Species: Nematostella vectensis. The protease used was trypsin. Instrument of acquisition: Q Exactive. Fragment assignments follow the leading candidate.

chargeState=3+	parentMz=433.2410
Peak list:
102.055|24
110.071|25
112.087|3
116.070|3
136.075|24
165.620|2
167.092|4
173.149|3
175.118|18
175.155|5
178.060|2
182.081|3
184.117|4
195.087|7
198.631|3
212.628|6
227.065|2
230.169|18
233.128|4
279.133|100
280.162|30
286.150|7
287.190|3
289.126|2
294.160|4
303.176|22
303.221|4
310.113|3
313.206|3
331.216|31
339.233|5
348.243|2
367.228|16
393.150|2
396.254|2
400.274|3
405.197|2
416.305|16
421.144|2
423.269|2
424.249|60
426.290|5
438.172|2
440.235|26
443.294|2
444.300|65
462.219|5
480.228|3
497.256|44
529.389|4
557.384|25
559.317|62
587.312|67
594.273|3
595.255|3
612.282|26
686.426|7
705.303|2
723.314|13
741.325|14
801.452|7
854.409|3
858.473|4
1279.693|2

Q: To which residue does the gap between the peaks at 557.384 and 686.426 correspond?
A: Peak-to-peak difference 129.042; matches glutamate (E), residue mass 129.043.

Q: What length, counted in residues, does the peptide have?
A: It contains 9 residues.

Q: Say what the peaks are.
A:
- y1 +R, 175.118
- y2 +Q, 303.176
- y3 +H, 440.235
- y4 +G, 497.256
- y5 +D, 612.282
- y6 +E, 741.325
- y7 +L, 854.409
- b1 +[TMT6plex]-T, 331.216
- b2 +I, 444.300
- b3 +L, 557.384
- b4 +E, 686.426
- b5 +D, 801.452
- b6 +G, 858.473
- y2-NH3, 286.150
- y4-NH3, 480.228
- y5-H2O, 594.273
- y5-NH3, 595.255
- y6-H2O, 723.314
- b2-H2O, 426.290
- a1, 303.221
- a2, 416.305
- a3, 529.389
- internal-GH-CO, 167.092
- internal-GH, 195.087
- internal-DGH, 310.113
- internal-DGHQ, 438.172
- E immonium, 102.055
- H immonium, 110.071
- R-NH3 immonium, 112.087
- tag ion, 230.169

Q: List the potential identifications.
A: [TMT6plex]-TILEDGHQR
Reliability: 0.99

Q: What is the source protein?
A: Probable cytosolic iron-sulfur protein assembly protein CIAO1 homolog (v1g226592, A7RWD2), residues 43 to 51.

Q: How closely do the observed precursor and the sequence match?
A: Using the theoretical m/z of 433.2402, one obtains an error of +1.7 ppm.

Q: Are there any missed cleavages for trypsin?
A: No missed cleavages.

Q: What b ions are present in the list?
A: b1, b2, b3, b4, b5 and b6.